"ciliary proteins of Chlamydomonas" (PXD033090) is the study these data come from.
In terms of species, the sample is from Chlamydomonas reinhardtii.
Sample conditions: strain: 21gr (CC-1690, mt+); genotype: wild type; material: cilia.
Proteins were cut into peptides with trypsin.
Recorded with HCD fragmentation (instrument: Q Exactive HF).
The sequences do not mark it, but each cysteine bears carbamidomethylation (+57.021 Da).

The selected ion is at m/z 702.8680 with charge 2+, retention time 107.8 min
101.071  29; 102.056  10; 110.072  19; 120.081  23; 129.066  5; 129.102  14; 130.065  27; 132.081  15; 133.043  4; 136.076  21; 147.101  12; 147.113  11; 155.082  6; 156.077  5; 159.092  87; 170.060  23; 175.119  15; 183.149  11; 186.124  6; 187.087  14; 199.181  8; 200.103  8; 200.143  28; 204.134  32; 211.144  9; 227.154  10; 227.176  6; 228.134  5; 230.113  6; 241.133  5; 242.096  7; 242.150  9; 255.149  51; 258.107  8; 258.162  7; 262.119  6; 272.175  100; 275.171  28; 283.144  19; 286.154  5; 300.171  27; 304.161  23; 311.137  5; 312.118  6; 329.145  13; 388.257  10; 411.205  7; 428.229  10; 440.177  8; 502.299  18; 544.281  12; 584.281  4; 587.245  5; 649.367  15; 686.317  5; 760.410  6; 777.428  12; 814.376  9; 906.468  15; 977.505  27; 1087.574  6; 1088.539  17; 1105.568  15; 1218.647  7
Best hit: WLQAEQFNLAGK
Estimated probability: 0.99
Theoretical neutral mass: 1403.7197 Da
Mass error: +1.2 ppm
Bonds covered: 11 of 11
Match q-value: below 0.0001
From protein: NACHT domain-containing protein (CHLRE_17g723450v5, A0A2K3CQG1)
Location: 947-958
Taxon: Chlamydomonas reinhardtii
Order taken from the database: none
Marked peaks:
a(2): 272.175
W immonium: 159.092
y(2): 204.134
Q immonium: 101.071
y(3): 275.171
y(9): 977.505
b(2): 300.171
F immonium: 120.081
y(5): 502.299
y(10)-17: 1088.539
y(6): 649.367
y(10): 1105.568
y(8): 906.468
y(1)-18: 129.102
int. QAE: 329.145
y(7): 777.428
y(10)-18^2+: 544.281
y(1): 147.113
y(4): 388.257
E immonium: 102.056
b(3): 428.229
int. LQ: 242.150
int. EQ: 258.107
int. QA: 200.103
y(11): 1218.647
b(3)-17: 411.205
int. EQ-28: 230.113
y(2)-18: 186.124
int. FN: 262.119
int. AG: 129.066
int. NL: 228.134
int. QAE-18: 311.137